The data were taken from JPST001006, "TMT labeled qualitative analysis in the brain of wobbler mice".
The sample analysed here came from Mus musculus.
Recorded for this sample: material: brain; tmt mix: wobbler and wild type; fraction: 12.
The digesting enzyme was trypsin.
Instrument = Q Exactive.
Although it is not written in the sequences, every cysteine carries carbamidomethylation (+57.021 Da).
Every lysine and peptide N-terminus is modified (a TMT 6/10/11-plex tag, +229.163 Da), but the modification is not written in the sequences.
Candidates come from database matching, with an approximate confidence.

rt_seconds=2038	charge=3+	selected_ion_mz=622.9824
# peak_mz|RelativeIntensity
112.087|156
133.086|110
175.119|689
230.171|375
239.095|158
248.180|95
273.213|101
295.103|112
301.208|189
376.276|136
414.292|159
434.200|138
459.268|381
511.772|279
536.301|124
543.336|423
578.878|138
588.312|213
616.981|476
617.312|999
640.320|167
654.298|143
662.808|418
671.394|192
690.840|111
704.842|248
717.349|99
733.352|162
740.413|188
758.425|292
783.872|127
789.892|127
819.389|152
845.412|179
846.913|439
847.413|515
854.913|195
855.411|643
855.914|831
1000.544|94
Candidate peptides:
1. AIEQSIEQEEGLNR, carrying a sodium ion in place of a proton (+21.982 Da) at an undetermined site, probability 90%
Species: Mus musculus | Neutral mass: 1865.925 Da
What each peak is: 112.087 -> imm R-NH3; 175.119 -> y1; 230.171 -> tag ion; 273.213 -> a1; 301.208 -> b1; 414.292 -> b2; 459.268 -> y4; 543.336 -> b3; 588.312 -> y5; 616.981 -> precursor-H2O 3+; 617.312 -> precursor-NH3 3+; 654.298 -> y11-NH3 2+; 662.808 -> y11 2+; 671.394 -> b4; 717.349 -> y6; 740.413 -> b5-H2O; 758.425 -> b5; 783.872 -> y13 2+; 845.412 -> y7